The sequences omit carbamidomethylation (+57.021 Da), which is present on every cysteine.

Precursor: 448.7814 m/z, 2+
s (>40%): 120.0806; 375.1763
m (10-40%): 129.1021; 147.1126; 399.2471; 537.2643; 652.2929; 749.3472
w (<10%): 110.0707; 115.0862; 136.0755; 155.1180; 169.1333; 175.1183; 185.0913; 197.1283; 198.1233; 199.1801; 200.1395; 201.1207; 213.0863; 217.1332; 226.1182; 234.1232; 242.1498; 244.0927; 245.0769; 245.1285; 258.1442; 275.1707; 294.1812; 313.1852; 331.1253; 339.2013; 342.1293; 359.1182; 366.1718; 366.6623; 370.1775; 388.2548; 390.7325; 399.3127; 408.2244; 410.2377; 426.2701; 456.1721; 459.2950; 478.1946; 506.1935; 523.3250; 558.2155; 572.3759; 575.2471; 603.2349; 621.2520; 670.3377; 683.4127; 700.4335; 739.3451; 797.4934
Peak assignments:
129.1021,y(1)-H2O
147.1126,y(1)
169.1333,a(2)
197.1283,b(2)
258.1442,y(2)-NH3
275.1707,y(2)
388.2548,y(3)
390.7325,y(7)-NH3++
399.2471,y(7)++
459.2950,y(4)
572.3759,y(5)
683.4127,y(6)-NH3
700.4335,y(6)
797.4934,y(7)
ID: VPQLALQK
Confidence in the match: 0.99
Elemental formula: C41H73N11O11
Calculated monoisotopic mass: 895.5491 Da
Error: -1.0 ppm
Backbone bonds with an ion: 7 of 7
Species: Homo sapiens
Measured neutral mass: 895.548 Da
Order taken from the database: none

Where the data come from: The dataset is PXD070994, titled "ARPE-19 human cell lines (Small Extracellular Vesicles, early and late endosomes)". Sample from Homo sapiens. Protease: trypsin. The instrument was Q Exactive HF.